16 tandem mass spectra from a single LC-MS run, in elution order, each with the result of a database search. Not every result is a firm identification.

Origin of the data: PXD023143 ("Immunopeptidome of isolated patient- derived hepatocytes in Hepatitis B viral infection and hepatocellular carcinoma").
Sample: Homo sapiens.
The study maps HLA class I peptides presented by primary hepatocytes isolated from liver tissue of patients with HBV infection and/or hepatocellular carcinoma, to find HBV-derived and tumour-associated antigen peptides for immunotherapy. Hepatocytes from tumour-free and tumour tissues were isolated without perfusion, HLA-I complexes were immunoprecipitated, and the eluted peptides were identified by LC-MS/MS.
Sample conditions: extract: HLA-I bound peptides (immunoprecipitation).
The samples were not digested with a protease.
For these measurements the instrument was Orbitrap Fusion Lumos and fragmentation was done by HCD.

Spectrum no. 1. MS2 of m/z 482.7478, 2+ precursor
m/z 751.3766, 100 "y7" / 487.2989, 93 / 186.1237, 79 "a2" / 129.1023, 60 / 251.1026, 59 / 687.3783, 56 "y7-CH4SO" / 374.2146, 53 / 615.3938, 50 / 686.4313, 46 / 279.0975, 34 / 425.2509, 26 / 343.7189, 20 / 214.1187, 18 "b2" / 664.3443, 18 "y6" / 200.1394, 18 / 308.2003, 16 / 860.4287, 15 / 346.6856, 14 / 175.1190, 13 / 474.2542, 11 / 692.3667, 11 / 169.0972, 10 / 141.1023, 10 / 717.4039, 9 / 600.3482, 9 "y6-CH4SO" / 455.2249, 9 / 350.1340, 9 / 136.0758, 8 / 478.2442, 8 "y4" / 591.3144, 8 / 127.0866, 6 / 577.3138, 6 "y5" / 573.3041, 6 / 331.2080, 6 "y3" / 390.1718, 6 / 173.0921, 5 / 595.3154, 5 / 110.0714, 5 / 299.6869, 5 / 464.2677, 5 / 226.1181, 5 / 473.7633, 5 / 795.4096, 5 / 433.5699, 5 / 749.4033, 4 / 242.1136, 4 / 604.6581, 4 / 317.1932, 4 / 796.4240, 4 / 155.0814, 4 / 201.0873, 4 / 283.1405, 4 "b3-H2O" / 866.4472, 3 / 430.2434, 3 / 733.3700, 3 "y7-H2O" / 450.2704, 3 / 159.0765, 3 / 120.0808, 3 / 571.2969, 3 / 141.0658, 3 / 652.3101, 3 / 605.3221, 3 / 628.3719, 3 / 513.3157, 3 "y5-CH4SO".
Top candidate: NVSSVM[+15.9949]GRV [strong]
Elemental formula: C38H69N13O14S | Explained intensity: 30% | Protein: Retinol dehydrogenase 16 (RDH16, O75452) | Stretches of unproven order: N1-V2, G7-V9

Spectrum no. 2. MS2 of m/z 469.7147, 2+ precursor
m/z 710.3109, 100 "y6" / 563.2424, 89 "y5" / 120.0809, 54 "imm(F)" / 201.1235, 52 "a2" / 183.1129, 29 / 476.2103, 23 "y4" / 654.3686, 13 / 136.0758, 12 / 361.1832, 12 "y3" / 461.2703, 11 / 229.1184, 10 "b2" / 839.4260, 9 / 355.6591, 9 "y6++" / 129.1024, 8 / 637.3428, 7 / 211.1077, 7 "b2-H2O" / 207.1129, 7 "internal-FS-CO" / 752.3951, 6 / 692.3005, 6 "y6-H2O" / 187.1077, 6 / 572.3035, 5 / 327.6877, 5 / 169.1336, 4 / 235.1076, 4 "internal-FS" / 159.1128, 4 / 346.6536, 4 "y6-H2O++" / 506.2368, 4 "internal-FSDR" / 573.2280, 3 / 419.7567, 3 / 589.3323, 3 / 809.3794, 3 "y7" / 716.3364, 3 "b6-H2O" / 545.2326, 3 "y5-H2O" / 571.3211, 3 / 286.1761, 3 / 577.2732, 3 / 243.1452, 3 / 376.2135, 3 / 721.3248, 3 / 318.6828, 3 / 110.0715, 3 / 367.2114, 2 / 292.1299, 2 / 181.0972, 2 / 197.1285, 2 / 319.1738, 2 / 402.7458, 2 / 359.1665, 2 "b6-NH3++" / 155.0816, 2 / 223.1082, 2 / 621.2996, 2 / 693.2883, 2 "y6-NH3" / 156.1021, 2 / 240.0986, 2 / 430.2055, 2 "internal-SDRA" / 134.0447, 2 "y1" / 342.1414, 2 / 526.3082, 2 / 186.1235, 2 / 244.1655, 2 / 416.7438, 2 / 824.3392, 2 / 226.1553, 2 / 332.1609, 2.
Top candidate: EVFSDRAD [very strong]
Elemental formula: C39H59N11O16 | Explained intensity: 67% | Protein: Alpha-1-antiproteinase (SERPINA1, P34955) | Stretches of unproven order: R6-A7

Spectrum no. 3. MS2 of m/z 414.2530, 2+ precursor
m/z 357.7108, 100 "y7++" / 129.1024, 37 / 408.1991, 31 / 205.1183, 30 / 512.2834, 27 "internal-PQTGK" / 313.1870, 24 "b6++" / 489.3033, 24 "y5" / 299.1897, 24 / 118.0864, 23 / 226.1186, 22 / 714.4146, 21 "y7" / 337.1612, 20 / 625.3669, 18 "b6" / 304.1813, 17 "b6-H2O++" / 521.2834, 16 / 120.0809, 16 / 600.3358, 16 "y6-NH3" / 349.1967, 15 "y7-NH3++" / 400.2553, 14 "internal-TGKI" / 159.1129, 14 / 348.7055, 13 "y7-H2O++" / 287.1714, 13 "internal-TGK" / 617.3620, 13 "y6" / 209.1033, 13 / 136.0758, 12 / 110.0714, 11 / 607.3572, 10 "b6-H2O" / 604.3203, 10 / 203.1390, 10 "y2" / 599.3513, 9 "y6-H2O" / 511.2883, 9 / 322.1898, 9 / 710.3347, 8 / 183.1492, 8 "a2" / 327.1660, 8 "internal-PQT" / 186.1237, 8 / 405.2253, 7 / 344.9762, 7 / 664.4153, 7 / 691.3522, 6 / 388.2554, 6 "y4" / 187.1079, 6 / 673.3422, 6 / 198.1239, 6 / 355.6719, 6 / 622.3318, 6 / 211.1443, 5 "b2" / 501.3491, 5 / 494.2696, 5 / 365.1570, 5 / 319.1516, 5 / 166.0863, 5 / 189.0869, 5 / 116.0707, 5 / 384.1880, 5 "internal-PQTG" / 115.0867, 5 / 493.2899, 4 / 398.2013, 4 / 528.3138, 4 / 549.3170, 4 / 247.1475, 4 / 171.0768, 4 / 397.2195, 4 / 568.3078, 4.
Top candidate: IPQTGKIA [strong]
Elemental formula: C37H66N10O11 | Explained intensity: 46% | Protein: Nuclear transcription factor Y subunit beta (NFYB, P25208) | Stretches of unproven order: G5-K6, I7-A8

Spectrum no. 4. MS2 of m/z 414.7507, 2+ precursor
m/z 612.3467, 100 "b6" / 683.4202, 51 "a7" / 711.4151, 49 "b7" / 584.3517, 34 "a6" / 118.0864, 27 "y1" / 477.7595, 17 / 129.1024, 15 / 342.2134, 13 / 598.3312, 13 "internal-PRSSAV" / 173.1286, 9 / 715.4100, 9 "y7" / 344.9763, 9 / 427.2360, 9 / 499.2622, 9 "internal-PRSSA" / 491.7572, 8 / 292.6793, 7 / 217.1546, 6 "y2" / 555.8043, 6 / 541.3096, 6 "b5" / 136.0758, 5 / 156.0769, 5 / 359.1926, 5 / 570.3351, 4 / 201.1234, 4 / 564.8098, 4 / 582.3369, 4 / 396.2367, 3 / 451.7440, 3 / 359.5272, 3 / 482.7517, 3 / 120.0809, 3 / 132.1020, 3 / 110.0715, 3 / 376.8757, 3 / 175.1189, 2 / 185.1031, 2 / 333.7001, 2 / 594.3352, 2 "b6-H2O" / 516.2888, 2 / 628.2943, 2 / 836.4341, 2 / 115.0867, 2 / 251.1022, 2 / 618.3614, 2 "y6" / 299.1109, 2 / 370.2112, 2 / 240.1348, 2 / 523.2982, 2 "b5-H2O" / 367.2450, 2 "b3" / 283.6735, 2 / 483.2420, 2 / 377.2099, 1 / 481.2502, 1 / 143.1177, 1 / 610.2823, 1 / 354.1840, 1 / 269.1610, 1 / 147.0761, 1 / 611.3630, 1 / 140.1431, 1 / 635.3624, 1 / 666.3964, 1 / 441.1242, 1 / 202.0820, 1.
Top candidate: LPRSSAVV [strong]
Elemental formula: C36H65N11O11 | Explained intensity: 62% | Protein: E3 ubiquitin-protein ligase TRIP12 (TRIP12, Q14669) | Stretches of unproven order: none

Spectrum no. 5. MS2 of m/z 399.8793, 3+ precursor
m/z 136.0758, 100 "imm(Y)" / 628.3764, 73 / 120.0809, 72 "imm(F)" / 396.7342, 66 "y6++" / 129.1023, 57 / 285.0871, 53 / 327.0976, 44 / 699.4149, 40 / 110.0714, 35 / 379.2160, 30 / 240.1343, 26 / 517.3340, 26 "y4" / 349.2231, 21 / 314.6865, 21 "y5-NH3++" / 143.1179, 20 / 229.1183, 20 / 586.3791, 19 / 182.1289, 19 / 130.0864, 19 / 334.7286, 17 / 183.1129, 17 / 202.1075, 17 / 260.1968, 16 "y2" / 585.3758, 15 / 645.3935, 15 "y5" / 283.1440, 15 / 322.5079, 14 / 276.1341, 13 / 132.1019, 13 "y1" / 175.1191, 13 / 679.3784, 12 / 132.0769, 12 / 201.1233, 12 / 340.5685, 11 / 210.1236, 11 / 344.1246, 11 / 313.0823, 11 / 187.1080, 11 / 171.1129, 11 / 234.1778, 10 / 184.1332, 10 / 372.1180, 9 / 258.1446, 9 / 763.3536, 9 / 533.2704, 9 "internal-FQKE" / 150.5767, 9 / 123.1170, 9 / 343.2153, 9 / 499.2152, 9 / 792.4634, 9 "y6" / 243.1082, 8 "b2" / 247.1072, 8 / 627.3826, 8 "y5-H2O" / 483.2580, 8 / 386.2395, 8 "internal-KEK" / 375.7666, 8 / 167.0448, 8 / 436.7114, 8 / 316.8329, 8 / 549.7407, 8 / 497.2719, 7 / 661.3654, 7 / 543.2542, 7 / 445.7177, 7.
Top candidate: NQYFQKEKI [strong]
Elemental formula: C55H84N14O16 | Explained intensity: 30% | Protein: ATP-dependent RNA helicase A (DHX9, Q08211) | Stretches of unproven order: N1-Q2, K6-E7

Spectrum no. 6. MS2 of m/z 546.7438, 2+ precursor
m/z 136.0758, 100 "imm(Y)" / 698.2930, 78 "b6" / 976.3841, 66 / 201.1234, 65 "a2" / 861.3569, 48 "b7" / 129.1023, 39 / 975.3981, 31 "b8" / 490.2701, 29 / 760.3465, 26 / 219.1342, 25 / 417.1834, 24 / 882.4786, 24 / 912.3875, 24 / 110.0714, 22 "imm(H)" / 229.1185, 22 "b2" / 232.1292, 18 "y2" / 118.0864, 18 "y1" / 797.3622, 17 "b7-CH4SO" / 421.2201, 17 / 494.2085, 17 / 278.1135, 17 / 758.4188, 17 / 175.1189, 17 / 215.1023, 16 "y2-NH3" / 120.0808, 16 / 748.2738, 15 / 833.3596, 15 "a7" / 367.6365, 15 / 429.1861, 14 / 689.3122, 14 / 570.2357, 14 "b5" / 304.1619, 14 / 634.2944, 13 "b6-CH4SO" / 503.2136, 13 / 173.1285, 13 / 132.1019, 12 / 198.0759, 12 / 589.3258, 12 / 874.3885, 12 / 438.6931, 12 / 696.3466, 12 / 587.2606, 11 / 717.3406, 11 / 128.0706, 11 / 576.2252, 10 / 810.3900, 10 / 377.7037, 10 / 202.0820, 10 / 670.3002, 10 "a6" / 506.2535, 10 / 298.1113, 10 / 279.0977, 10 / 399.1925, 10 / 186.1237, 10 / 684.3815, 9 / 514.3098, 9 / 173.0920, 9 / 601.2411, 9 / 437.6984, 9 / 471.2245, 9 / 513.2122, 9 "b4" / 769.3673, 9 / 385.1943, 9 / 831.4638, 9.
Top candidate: DIM[+15.9949]HGQYNV [very strong]
Elemental formula: C46H69N13O16S | Explained intensity: 40% | Protein: Spatacsin (SPG11, Q96JI7) | Stretches of unproven order: D1-I2, M3-H4
Likely interfering peptide: YQHM[+15.9949]LANSI [z=2] - y1 132.1019, y2 219.1342, b3 429.1861, b4 576.2252, b5 689.3122, b6 760.3465, b7 874.3885

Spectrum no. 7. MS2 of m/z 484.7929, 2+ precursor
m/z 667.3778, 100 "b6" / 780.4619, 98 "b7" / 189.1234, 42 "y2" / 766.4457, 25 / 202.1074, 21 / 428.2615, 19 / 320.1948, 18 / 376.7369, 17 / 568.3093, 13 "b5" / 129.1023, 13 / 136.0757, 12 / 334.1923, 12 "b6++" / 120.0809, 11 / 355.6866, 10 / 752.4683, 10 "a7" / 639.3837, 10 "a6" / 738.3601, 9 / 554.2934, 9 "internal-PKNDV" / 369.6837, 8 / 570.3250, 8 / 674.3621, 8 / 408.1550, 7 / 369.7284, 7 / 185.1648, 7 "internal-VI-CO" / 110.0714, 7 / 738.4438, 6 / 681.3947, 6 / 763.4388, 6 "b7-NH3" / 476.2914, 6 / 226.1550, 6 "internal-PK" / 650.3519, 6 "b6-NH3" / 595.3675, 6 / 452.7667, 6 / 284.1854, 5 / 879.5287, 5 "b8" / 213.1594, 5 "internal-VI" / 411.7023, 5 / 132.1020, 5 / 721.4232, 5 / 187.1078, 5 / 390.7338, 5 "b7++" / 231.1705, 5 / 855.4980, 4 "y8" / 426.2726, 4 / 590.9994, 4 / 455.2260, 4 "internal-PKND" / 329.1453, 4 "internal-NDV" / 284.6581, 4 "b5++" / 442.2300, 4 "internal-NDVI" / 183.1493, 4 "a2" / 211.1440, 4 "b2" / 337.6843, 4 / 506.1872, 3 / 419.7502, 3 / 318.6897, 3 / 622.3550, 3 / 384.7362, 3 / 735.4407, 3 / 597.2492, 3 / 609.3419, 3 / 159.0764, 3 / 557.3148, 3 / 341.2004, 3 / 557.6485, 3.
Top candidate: LPKNDVIVA [strong]
Elemental formula: C44H77N11O13 | Explained intensity: 54% | Protein: Unconventional myosin-VIIa (MYO7A, Q13402) | Stretches of unproven order: K3-D5

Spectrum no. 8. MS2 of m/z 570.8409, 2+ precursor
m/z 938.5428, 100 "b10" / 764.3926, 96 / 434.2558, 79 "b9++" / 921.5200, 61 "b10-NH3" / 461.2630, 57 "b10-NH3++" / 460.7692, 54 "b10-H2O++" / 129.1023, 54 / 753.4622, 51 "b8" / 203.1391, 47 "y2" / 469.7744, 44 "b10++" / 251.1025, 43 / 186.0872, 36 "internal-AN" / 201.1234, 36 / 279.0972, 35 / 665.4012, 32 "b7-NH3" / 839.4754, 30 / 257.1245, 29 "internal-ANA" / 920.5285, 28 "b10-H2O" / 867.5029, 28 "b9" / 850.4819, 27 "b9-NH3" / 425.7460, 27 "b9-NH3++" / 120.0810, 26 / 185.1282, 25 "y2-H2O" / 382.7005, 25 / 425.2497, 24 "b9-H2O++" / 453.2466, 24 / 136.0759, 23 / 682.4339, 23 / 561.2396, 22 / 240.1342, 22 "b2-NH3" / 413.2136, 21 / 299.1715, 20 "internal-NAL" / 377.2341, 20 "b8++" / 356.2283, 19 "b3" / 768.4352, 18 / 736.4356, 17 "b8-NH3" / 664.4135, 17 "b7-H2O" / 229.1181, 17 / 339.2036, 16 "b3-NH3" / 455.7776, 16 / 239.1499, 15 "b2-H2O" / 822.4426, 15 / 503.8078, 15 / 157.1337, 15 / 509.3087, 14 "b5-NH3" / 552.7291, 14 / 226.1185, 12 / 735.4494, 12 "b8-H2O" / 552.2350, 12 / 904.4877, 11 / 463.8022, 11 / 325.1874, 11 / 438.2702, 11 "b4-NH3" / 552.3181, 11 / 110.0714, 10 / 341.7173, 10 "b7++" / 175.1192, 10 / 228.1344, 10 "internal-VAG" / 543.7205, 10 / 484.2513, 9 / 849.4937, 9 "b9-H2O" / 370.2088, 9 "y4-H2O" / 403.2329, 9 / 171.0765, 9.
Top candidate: QKVVAGVANALA [strong]
Elemental formula: C50H89N15O15 | Explained intensity: 58% | Stretches of unproven order: Q1-V3, V4-V7, L11-A12

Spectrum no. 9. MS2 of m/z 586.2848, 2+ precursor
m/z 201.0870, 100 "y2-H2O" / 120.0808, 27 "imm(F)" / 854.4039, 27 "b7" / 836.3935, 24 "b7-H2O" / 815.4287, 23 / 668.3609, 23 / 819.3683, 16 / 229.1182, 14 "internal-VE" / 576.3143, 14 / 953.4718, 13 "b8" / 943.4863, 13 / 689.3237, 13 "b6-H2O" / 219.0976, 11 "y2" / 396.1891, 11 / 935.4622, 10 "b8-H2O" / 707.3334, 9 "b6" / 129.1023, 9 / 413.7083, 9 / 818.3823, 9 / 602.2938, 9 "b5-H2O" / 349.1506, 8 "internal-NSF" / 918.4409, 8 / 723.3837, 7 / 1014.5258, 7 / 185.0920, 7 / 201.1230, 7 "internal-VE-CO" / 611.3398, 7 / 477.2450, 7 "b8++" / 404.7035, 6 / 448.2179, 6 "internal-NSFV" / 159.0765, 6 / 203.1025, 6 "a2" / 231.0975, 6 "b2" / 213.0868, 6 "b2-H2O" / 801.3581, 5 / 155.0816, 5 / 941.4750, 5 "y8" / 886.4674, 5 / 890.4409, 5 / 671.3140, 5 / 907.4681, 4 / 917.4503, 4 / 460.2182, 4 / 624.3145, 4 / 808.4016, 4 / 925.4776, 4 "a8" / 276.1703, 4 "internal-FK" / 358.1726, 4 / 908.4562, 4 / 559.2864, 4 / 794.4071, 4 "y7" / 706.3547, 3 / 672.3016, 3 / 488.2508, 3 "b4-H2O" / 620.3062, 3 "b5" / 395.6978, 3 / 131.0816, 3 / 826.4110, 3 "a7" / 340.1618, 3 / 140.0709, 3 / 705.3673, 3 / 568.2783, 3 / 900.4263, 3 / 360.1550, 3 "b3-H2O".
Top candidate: ETFKNSFVEA [very strong]
Elemental formula: C53H78N12O18 | Explained intensity: 56% | Protein: All-trans-retinol 13,14-reductase (RETSAT, Q6NUM9) | Stretches of unproven order: E1-T2, K4-N5, E9-A10

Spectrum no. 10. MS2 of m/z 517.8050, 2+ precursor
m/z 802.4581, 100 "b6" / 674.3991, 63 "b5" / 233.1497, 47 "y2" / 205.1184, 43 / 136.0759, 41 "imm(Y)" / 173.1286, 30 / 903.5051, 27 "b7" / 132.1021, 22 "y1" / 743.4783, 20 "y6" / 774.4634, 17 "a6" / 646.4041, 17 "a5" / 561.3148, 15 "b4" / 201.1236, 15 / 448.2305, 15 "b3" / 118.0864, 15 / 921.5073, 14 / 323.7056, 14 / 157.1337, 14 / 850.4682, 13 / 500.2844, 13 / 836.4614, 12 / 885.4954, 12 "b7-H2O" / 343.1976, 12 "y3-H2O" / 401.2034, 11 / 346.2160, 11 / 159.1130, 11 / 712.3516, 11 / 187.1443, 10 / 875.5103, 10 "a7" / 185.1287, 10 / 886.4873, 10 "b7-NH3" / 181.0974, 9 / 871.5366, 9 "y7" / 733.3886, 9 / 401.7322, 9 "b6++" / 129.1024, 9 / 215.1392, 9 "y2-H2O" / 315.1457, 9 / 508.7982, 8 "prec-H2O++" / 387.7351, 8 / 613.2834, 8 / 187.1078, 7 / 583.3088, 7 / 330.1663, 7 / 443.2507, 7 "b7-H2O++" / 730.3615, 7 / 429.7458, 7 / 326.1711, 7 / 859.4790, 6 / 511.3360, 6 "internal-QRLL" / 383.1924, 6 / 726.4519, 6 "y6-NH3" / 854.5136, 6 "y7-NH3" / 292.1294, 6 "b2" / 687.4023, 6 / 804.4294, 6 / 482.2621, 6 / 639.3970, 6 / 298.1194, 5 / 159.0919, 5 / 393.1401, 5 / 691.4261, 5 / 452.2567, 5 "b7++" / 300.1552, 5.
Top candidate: YQRLLQTI [very strong]
Elemental formula: C47H79N13O13 | Explained intensity: 55% | Protein: ZZ-type zinc finger-containing protein 3 (ZZZ3, Q8IYH5) | Stretches of unproven order: none

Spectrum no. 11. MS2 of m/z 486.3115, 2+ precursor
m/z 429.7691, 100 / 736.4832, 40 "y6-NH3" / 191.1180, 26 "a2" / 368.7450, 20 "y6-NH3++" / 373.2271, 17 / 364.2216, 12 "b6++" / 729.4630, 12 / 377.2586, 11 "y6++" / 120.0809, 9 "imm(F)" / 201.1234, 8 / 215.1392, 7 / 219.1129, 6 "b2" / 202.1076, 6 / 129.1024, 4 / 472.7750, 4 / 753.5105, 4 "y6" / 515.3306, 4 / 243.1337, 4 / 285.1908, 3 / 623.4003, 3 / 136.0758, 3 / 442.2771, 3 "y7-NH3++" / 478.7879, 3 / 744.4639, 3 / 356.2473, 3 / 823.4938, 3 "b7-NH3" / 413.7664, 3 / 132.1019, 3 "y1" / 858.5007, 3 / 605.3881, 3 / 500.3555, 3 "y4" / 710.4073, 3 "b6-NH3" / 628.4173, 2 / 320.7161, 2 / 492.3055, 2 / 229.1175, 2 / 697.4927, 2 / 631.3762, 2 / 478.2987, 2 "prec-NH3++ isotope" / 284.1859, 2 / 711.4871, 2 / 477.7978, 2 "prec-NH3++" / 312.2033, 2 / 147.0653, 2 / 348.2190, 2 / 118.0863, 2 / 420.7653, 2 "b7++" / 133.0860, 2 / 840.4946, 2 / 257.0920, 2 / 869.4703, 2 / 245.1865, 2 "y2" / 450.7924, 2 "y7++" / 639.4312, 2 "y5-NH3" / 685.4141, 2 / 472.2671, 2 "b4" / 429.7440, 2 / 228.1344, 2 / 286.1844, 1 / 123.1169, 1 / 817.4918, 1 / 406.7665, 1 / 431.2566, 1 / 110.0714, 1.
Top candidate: AFPRVRII [moderate]

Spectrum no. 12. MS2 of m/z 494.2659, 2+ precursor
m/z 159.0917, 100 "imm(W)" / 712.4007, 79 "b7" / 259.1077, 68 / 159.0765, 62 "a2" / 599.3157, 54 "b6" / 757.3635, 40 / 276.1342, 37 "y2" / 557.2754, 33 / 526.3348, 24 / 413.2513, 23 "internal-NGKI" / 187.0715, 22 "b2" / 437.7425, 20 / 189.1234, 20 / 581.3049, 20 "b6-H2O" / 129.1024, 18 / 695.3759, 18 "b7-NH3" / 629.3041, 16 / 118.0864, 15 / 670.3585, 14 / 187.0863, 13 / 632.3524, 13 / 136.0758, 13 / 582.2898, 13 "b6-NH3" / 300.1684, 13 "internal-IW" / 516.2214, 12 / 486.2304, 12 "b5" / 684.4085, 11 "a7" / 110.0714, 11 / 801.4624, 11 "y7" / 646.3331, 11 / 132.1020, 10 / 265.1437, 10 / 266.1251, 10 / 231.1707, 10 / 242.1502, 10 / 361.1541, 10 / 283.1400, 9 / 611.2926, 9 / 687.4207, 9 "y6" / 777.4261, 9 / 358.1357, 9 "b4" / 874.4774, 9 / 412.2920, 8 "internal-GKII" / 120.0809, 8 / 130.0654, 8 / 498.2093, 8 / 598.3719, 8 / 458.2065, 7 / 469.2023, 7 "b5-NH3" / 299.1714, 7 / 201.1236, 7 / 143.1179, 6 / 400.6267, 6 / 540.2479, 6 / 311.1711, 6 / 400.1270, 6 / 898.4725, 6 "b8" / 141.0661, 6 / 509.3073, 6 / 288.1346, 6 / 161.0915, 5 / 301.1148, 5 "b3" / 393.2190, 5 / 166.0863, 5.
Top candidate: DANGKIIWA [very strong]
Elemental formula: C45H70N12O13 | Explained intensity: 48% | Protein: Coatomer subunit beta' (COPB2, P35606) | Stretches of unproven order: D1-A2

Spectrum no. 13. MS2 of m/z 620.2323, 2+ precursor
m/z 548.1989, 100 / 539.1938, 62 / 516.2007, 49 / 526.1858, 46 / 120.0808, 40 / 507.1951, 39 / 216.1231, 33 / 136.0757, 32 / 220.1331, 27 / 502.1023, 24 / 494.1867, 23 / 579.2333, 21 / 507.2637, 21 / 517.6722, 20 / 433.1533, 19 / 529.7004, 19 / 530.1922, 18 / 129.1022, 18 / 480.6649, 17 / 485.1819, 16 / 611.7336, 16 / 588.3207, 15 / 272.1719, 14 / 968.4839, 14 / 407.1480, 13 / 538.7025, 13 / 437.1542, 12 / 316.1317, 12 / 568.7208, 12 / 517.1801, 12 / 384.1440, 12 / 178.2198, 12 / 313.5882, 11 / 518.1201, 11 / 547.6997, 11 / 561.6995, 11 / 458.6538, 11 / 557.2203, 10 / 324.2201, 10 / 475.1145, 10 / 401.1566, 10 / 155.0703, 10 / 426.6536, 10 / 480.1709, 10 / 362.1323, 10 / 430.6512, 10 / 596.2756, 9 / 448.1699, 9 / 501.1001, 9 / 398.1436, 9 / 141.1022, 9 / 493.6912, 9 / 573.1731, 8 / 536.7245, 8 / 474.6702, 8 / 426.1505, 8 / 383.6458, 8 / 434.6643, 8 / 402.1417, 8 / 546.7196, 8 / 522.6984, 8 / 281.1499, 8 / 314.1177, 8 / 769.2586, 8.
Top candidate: no confident match

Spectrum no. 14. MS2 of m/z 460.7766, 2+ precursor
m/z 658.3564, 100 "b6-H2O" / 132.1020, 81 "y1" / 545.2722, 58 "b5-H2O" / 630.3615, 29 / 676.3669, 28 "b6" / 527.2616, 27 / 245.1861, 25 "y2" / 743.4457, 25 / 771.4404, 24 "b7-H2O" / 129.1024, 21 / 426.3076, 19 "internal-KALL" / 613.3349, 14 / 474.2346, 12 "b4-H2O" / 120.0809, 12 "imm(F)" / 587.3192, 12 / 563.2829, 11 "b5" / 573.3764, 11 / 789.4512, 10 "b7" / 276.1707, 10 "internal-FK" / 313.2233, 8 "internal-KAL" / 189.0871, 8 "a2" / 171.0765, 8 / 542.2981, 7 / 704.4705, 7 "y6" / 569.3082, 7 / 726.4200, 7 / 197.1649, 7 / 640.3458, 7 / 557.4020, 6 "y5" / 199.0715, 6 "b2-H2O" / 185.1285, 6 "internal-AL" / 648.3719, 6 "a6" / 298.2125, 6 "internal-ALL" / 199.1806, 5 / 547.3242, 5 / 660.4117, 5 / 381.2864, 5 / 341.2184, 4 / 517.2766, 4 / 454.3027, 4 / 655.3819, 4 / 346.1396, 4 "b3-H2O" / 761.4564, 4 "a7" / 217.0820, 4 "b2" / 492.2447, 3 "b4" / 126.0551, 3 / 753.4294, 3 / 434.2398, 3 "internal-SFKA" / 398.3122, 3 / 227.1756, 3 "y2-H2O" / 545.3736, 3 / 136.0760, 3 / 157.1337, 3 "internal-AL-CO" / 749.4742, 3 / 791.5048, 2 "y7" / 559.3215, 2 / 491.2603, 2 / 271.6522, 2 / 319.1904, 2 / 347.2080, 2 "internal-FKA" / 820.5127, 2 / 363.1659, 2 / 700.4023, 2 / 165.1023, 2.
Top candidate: ESFKALLI [very strong]
Elemental formula: C44H73N9O12 | Explained intensity: 65% | Protein: Tumor protein p63-regulated gene 1-like protein (TPRG1L, Q5T0D9) | Stretches of unproven order: none

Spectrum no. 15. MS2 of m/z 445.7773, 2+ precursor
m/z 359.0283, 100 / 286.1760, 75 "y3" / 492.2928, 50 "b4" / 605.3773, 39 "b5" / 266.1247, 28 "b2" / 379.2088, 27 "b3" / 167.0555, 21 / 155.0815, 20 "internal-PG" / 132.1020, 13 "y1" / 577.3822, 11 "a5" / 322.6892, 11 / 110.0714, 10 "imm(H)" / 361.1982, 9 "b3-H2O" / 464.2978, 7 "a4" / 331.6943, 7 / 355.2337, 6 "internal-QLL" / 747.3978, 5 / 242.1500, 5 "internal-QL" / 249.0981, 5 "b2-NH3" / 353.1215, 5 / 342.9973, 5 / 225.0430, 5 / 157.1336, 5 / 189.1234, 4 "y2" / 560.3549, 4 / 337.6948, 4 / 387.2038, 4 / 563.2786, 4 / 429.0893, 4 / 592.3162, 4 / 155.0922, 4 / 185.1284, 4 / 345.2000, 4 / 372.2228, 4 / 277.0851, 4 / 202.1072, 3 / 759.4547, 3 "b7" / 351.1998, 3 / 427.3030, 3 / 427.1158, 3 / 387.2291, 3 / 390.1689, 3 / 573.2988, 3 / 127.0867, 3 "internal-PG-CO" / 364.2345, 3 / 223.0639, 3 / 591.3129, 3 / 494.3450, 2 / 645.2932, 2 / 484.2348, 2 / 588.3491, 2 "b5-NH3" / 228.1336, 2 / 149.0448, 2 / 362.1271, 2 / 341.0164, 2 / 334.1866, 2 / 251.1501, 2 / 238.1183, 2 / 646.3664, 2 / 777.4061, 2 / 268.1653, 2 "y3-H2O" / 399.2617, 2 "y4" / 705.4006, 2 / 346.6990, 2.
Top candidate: HQLLLPGL [strong]
Elemental formula: C42H71N11O10 | Explained intensity: 55% | Protein: Tyrosine-protein kinase Fes/Fps (FES, P07332) | Stretches of unproven order: H1-Q2

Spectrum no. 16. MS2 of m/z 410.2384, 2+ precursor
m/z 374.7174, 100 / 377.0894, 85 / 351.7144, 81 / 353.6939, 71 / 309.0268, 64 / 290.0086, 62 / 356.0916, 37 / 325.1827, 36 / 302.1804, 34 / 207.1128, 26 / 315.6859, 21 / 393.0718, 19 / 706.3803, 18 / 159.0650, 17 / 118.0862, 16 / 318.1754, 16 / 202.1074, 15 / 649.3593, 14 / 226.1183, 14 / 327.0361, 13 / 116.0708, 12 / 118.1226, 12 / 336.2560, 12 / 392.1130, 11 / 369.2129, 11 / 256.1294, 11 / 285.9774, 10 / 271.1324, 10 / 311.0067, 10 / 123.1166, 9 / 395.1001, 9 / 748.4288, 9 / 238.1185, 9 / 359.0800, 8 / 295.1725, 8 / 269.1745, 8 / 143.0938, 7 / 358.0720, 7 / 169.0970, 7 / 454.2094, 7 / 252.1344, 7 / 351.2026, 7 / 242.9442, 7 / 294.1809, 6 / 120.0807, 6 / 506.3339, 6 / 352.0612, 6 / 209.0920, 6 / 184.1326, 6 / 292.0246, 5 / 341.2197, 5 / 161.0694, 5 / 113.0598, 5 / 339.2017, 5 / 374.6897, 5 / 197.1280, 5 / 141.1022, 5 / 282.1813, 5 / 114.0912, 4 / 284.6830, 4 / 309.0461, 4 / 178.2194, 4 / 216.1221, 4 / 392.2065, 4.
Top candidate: none found